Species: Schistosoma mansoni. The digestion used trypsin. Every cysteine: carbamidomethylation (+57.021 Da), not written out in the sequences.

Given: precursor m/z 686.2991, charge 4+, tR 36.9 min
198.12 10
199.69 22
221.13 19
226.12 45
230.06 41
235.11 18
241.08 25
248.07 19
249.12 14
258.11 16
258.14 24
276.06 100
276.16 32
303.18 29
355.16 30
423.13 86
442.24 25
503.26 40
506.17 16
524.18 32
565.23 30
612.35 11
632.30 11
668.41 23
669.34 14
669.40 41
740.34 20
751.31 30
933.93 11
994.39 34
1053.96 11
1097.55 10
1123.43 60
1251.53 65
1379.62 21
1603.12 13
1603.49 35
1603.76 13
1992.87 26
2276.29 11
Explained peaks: 276.16 -> y2, 565.23 -> y4, 751.31 -> y5, 994.39 -> y7, 1123.43 -> y8, 1251.53 -> y9, 1379.62 -> y10, 740.34 -> y17+++, 276.06 -> b2, 423.13 -> b3, 524.18 -> b4, 258.14 -> y2-H2O, 506.17 -> b4-H2O, 248.07 -> a2, 198.12 -> int PQ-CO, 221.13 -> int FT-CO, 226.12 -> int PQ, 249.12 -> int FT, 258.11 -> int QE, 355.16 -> int PQE
Best match: CDFTPQEEEQVKKENEWCEEK, probability 0.99
Mods: only the fixed ones | Chemical formula: C115H172N30O44S2 | Calculated monoisotopic mass: 2741.1585 Da | Protein's organism: Schistosoma mansoni | Precursor neutral mass: 2741.167 Da | Order taken from the database: C1-D2, P5-V11, N15-E16, C18-E19, E20-K21